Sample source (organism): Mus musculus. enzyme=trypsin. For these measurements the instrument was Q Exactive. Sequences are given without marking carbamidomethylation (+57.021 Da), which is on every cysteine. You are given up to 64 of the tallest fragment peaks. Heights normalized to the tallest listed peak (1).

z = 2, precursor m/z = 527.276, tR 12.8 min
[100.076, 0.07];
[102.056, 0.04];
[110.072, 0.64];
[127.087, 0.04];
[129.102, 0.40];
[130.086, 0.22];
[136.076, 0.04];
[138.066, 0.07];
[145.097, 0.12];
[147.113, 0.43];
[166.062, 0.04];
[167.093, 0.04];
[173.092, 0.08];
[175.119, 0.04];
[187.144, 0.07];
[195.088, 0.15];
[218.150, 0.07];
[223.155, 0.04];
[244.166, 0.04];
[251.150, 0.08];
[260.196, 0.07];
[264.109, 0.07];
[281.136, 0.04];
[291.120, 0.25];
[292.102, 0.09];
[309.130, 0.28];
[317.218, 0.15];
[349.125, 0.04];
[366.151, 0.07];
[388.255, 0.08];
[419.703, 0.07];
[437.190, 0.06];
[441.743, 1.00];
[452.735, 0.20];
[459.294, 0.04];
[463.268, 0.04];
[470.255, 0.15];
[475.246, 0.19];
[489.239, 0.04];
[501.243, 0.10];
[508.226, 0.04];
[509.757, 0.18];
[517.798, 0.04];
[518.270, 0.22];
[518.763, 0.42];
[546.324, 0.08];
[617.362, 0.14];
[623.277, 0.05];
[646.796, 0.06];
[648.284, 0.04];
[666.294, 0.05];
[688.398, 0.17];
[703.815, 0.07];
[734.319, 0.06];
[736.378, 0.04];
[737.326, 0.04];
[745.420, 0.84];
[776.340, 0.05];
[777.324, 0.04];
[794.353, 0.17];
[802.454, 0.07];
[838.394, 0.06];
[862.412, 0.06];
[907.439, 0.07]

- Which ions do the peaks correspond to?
  147.113,y1 +K
260.196,y2 +L
317.218,y3 +G
388.255,y4 +A
459.294,y5 +A
546.324,y6 +S
617.362,y7 +A
688.398,y8 +A
745.420,y9 +G
441.743,y10++ +H
470.255,y11++ +G
309.130,b3 +NGH
366.151,b4 +G
437.190,b5 +A
508.226,b6 +A
666.294,b8 +SA
737.326,b9 +A
794.353,b10 +G
907.439,b11 +L
129.102,y1-H2O
130.086,y1-NH3
291.120,b3-H2O
292.102,b3-NH3
349.125,b4-NH3
648.284,b8-H2O
776.340,b10-H2O
777.324,b10-NH3
281.136,a3
518.270,precursor-H2O++
518.763,precursor-NH3++
167.093,internal GH-CO
195.088,internal GH
110.072,imm. H

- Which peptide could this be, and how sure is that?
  {"NGHGAASAAGLK": 0.99}

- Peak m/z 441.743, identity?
  m/z 441.743 is identified as y10++, representing the last 10 residues (HGAASAAGLK), charge 2+.

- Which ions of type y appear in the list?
  y1, y2, y3, y4, y5, y6, y7, y8, y9, y10 and y11.